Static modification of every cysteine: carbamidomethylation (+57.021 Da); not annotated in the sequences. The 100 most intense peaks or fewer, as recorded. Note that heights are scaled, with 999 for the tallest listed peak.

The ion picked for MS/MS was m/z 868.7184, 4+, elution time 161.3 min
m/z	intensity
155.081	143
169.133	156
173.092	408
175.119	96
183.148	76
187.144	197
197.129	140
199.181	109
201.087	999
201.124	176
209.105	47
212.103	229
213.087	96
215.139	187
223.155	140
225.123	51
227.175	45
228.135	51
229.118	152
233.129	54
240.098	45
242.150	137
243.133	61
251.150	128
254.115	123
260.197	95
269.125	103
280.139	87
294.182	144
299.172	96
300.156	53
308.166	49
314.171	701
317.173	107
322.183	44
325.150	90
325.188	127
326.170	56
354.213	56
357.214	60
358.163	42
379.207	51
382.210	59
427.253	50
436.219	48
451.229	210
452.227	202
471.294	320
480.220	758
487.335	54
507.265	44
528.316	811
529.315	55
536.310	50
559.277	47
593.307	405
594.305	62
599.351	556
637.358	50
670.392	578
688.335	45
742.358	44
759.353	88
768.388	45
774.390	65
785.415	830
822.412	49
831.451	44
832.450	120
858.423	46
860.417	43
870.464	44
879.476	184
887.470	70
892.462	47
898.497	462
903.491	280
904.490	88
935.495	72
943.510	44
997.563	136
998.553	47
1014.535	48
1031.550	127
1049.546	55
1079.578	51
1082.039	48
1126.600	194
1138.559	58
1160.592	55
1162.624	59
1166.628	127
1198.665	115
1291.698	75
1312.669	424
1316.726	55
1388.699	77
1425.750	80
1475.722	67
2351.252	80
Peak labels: y2 at 260.20, y4 at 471.29, y5 at 528.32, y6 at 599.35, y7 at 670.39, y8 at 785.42, y9 at 898.50, y10 at 997.56, y11 at 1126.60, y13 at 1312.67, y14 at 1425.75, b2 at 201.09, b3 at 314.17, b4 at 427.25, y3-17 at 357.21, y8-17 at 768.39, y22-17 at 2351.25, a2 at 173.09, internal-GP at 155.08, internal-LL-28 at 199.18, internal-LS at 201.12, internal-AH at 209.11, internal-PN at 212.10, internal-EL-28 at 215.14, internal-EL-18 at 225.12, internal-LL at 227.18, internal-NL at 228.14, internal-ID at 229.12, internal-LQ at 242.15, internal-EL at 243.13, internal-GPN at 269.13, internal-LQG at 299.17, internal-IDA at 300.16, internal-PNL at 325.19, internal-AHGL at 379.21, internal-GPNL at 382.21, y5 13C at 529.32
Peptide matches:
#1 AELLQGVAGAHGLICLLSDKIDAEVLDAAGPNLK (fairly confident)
Modifications: only the fixed ones
Formula: C152H255N41O49S
Precursor mass error: +0.1 ppm
Intensity explained: 58%
Measured neutral mass: 3470.844 Da

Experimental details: The digesting enzyme was trypsin. Analysis was carried out on Q Exactive.